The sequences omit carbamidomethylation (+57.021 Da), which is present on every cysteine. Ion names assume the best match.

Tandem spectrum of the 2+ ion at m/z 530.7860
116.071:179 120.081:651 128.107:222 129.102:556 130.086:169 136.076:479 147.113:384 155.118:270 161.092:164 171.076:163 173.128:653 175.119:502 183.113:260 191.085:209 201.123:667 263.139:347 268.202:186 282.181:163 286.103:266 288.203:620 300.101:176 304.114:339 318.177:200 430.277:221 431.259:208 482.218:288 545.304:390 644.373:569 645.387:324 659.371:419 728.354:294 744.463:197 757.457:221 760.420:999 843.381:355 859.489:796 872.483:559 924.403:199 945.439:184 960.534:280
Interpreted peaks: 175.119 (y1), 430.277 (y4), 545.304 (y5), 644.373 (y6), 757.457 (y7), 872.483 (y8), 304.114 (b3), 171.076 (b2-H2O), 286.103 (b3-H2O), 161.092 (a2)
Sequences that fit:
  STDIVDAIAR: very strong
Modifications: none | Mass error: +1.3 ppm | Explained intensity: 24% | Bond coverage: 6 of 9 | Measured neutral mass: 1059.557 Da

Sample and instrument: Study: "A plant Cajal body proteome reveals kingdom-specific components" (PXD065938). The sample derives from Nicotiana benthamiana. Sample details: material: leaf nuclear fractions and isolated Cajal bodies; extract: fluorescence-activated sorted nuclei and particles, crosslink reversed; method: label-free, Orbitrap Exploris 480, top20 HCD; pooled peak list. The peptides come from proteins digested with trypsin. Peaks come from MaxQuant's processed lists, in which most multiply charged fragments are given as 1+.